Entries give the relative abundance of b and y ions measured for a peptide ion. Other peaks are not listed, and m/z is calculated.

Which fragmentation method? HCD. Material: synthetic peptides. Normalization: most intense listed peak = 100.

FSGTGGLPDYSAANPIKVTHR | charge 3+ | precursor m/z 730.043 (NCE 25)
175.119=2 y1 | 207.116=10 y3^2+ | 235.108=10 b2 | 292.129=2 b3 | 312.178=1 y2 | 393.177=4 b4 | 413.226=2 y3 | 425.767=1 y7^2+
450.198=1 b5 | 482.788=1 y8^2+ | 507.220=1 b6 | 512.294=2 y4 | 518.307=1 y9^2+ | 553.825=1 y10^2+ | 597.341=2 y11^2+ | 620.304=5 b7
640.389=2 y5 | 678.873=5 y12^2+ | 736.386=2 y13^2+ | 784.913=100 y14^2+ | 832.384=1 b9 | 841.455=7 y15^2+ | 850.526=4 y7 | 869.965=12 y16^2+
898.476=28 y17^2+ | 949.000=6 y18^2+ | 964.569=2 y8 | 977.511=20 y19^2+ | 1021.027=7 y20^2+ | 1035.606=1 y9 | 1106.643=1 y10 | 1193.675=1 y11
1568.818=1 y14

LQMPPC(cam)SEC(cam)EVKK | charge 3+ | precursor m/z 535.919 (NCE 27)
147.113=7 y1 | 242.150=40 b2 | 275.208=3 y2 | 373.190=3 b3 | 374.276=1 y3 | 470.243=2 b4 | 568.757=15 y9^2+ | 617.284=100 y10^2+
663.349=3 y5 | 682.804=61 y11^2+ | 746.833=5 y12^2+ | 792.392=1 y6 | 879.424=3 y7 | 1039.455=2 y8 | 1136.507=13 y9 | 1233.560=3 y10

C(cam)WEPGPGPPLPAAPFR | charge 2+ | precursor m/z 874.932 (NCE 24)
175.119=2 y1 | 347.117=18 b2 | 419.240=11 y3 | 476.160=39 b3 | 483.282=2 y9^2+ | 490.277=3 y4 | 560.319=6 y11^2+ | 573.213=1 b4
588.830=3 y12^2+ | 630.234=5 b5 | 637.356=100 y13^2+ | 658.367=17 y6 | 701.878=15 y14^2+ | 784.308=5 b7 | 868.504=3 y8 | 881.361=1 b8
965.557=8 y9 | 1022.578=2 y10 | 1091.498=8 b10 | 1119.631=9 y11 | 1176.652=3 y12 | 1259.588=1 b12 | 1273.705=49 y13 | 1330.625=4 b13
1402.748=4 y14

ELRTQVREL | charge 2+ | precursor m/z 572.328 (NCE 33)
132.102=4 y1 | 243.134=15 b2 | 261.145=1 y2 | 399.235=7 b3 | 417.246=9 y3 | 442.259=22 b7^2+ | 451.264=39 y7^2+ | 500.283=2 b4
506.780=26 b8^2+ | 507.806=100 y8^2+ | 628.341=9 b5 | 644.373=12 y5 | 727.410=15 b6 | 745.420=33 y6

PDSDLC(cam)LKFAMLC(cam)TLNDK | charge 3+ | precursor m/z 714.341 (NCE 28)
147.113=21 y1 | 213.087=40 b2 | 262.140=8 y2 | 300.119=11 b3 | 376.183=23 y3 | 415.146=20 b4 | 432.218=4 y7^2+ | 489.267=13 y4
497.738=5 y8^2+ | 528.230=15 b5 | 538.758=14 b9^2+ | 574.276=11 b10^2+ | 590.314=22 y5 | 639.797=7 b11^2+ | 670.839=17 y11^2+ | 688.261=18 b6
696.339=14 b12^2+ | 727.381=11 y12^2+ | 750.345=57 y6 | 801.345=22 b7 | 807.396=25 y13^2+ | 863.429=45 y7 | 863.938=32 y14^2+ | 921.452=11 y15^2+
929.440=11 b8 | 940.441=7 b16^2+ | 964.968=98 y16^2+ | 994.470=44 y8 | 1022.481=100 y17^2+ | 1065.507=48 y9 | 1147.545=6 b10 | 1212.575=48 y10
1278.586=9 b11 | 1340.670=7 y11

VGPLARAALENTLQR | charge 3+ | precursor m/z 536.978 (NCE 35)
157.097=7 b2 | 175.119=8 y1 | 208.634=1 y3^2+ | 254.150=2 b3 | 259.158=1 y4^2+ | 303.178=9 y2 | 316.180=1 y5^2+ | 367.234=1 b4
368.727=1 b8^2+ | 380.701=1 y6^2+ | 416.262=12 y3 | 425.269=1 b9^2+ | 437.243=1 y7^2+ | 489.790=1 b10^2+ | 517.309=11 y4 | 586.331=4 y10^2+
594.372=1 b6 | 621.849=31 y11^2+ | 631.352=21 y5 | 678.391=34 y12^2+ | 717.907=2 b14^2+ | 726.918=45 y13^2+ | 736.446=4 b8 | 755.428=100 y14^2+
760.395=11 y6 | 849.531=2 b9 | 873.479=3 y7 | 944.516=1 y8 | 978.573=2 b10 | 1015.553=2 y9 | 1092.616=1 b11